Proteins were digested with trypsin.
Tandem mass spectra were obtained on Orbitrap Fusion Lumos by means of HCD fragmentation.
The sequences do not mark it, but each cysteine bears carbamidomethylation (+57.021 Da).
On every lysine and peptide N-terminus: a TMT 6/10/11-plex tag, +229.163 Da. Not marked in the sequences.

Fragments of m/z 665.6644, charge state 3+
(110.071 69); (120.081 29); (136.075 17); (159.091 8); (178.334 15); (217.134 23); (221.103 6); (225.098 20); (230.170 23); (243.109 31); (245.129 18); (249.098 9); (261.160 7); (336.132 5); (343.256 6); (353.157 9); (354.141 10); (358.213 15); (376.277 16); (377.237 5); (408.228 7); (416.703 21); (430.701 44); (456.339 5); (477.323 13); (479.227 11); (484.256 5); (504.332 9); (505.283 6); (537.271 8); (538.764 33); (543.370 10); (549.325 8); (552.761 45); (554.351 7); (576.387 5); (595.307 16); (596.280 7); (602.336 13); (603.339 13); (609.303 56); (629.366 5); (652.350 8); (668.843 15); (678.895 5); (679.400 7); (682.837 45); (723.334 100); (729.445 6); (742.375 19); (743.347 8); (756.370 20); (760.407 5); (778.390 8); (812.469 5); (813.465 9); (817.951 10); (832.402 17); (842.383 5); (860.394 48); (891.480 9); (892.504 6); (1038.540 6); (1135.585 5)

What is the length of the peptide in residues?
Peptide length = 14 residues.

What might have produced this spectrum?
  FCADHPFLFFIQHS, 99%

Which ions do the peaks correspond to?
| m/z | ion |
|---|---|
| 110.071 | imm. H |
| 120.081 | imm. F |
| 217.134 | int(PF-CO) |
| 225.098 | y2-H2O |
| 230.170 | whole tag |
| 243.109 | y2 |
| 245.129 | int(PF) |
| 261.160 | int(FL) |
| 353.157 | y3-H2O |
| 354.141 | y3-NH3 |
| 358.213 | int(PFL) |
| 377.237 | b1 |
| 408.228 | int(FLF) |
| 430.701 | b5²⁺ |
| 479.227 | b6²⁺ |
| 484.256 | y4 |
| 505.283 | int(PFLF) |
| 537.271 | b2 |
| 552.761 | b7²⁺ |
| 609.303 | b8²⁺ |
| 652.350 | int(PFLFF) |
| 682.837 | b9²⁺ |
| 723.334 | b4 |
| 756.370 | b10²⁺ |
| 778.390 | y6 |
| 832.402 | a5 |
| 842.383 | b5-H2O |
| 860.394 | b5 |
| 891.480 | y7 |
| 1038.540 | y8 |
| 1135.585 | y9 |

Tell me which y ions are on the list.
y2, y4, y6, y7, y8 and y9.

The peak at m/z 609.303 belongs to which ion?
Ion b8²⁺ is the peak at m/z 609.303: the first 8 residues (FCADHPFL), charge 2+.